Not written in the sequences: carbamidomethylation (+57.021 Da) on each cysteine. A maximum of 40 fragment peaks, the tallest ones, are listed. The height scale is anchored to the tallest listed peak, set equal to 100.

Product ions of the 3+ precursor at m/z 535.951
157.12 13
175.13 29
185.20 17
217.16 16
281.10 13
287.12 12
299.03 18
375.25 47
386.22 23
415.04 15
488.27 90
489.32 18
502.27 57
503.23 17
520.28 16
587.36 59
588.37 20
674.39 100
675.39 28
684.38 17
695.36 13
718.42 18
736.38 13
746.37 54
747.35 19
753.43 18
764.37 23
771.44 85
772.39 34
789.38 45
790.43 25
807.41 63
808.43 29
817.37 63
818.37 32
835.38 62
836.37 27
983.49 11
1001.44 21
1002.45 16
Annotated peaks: 157.12 y1-H2O, 175.13 y1, 217.16 b2, 287.12 y2-NH3, 375.25 y3, 386.22 y7^2, 415.04 y11^3, 488.27 y4, 489.32 y4 iso1, 502.27 b4-H2O, 520.28 b4, 587.36 y5, 588.37 y5 iso1, 674.39 y6, 675.39 y6 iso1, 695.36 y12^2, 736.38 a6, 746.37 b6-H2O, 753.43 y7-H2O, 764.37 b6, 771.44 y7, 772.39 y7 iso1, 817.37 b7-H2O, 818.37 b7-H2O iso1, 835.38 b7, 836.37 b7 iso1, 1001.44 b9-H2O, 1002.45 b9-H2O iso1
Candidates:
#1 ESFRPFAPSVLAER, probability 0.99
Modifications: none
Elemental formula: C73H112N20O21
Monoisotopic mass: 1604.8311 Da
Share of listed intensity explained: 78%
Cleavages seen: 10 of 13
Source protein: Carbamoyltransferase (Tery_1703, Q114V6)
Species: Trichodesmium erythraeum
Neutral mass: 1604.831 Da

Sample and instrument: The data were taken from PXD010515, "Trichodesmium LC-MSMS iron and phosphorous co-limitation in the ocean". The sample was taken from Trichodesmium erythraeum IMS101. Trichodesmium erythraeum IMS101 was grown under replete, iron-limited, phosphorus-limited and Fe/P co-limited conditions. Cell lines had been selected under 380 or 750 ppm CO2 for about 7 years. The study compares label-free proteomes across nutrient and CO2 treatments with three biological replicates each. Sample conditions: strain: IMS101. Proteins were digested with trypsin. For these measurements the instrument was Orbitrap Fusion. Expect fragment mass errors of up to 0.5 m/z.